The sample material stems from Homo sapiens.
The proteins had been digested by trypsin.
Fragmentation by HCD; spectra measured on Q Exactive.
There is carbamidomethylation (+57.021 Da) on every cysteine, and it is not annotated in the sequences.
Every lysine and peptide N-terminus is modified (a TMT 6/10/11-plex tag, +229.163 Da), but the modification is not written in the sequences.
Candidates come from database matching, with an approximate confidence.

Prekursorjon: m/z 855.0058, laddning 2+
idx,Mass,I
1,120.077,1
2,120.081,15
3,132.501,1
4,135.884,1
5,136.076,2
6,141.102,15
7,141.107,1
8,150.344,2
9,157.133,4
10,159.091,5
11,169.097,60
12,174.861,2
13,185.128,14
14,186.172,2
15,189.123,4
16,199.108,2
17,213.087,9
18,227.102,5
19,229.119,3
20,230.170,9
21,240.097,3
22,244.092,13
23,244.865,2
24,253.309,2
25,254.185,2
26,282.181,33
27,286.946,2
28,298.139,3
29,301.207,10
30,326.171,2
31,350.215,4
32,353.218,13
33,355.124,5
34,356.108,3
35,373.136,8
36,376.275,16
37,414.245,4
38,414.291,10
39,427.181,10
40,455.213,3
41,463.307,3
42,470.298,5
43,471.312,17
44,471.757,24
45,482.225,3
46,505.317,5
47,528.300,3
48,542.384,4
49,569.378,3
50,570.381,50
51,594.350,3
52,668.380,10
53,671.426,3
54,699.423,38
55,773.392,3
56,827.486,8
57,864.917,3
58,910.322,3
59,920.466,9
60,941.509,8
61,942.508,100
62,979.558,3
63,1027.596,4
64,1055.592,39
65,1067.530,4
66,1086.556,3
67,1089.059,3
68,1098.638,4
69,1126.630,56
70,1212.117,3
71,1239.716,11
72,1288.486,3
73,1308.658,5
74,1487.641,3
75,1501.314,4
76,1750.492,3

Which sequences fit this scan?
ALGVEQDLALPAIAV (0.99)

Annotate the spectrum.
141.102 = int(PA-CO), 157.133 = int(LA-CO), 169.097 = int(PA), 185.128 = int(LA), 189.123 = y2, 229.119 = int(VE), 230.170 = intact tag, 244.092 = int(QD), 282.181 = int(ALP), 301.207 = b1, 353.218 = int(ALPA), 355.124 = int(EQD-H2O), 373.136 = int(EQD), 414.291 = b2, 470.298 = y5, 471.312 = b3, 542.384 = a4, 570.381 = b4, 671.426 = a5, 699.423 = b5, 827.486 = b6, 942.508 = b7, 1027.596 = a8, 1055.592 = b8, 1098.638 = a9, 1126.630 = b9, 1239.716 = b10